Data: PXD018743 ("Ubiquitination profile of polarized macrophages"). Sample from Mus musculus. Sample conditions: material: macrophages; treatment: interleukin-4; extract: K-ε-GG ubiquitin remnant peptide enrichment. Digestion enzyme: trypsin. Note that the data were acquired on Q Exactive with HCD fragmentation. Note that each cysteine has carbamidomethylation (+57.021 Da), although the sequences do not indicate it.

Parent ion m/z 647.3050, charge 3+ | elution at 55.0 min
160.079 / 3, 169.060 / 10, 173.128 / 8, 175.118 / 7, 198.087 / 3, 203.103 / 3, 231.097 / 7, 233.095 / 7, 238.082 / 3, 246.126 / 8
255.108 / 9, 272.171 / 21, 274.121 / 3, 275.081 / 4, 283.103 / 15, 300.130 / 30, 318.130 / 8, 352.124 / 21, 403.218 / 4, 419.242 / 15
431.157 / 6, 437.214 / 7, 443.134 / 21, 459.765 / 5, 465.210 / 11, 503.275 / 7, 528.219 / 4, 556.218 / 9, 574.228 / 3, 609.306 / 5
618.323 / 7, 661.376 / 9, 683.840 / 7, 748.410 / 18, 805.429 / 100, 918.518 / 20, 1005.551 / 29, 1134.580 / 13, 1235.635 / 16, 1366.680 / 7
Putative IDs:
1. EGGGCIMTESIGSK(+114.04)FPR: 0.99
Chemical formula: C80H130N24O28S2
Error: +0.2 ppm
Intensity explained: 78%
Bonds covered: 11 of 16
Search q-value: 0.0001
Precursor neutral mass: 1938.893 Da
Fragment assignments:
y1 175.118
y2 272.171
y3 419.242
y4 661.376
y5 748.410
y6 805.429
y6++ 403.218
y7 918.518
y7++ 459.765
y8 1005.551
y8++ 503.275
y9 1134.580
y10 1235.635
y10++ 618.323
y11 1366.680
y11++ 683.840
b6 574.228
b2-H2O 169.060
b4-H2O 283.103
b5-H2O 443.134
b6-H2O 556.218
int TE-CO 203.103
int TE 231.097
int MT 233.095
int CI-CO 246.126
int CI 274.121
int GGC 275.081
int TES 318.130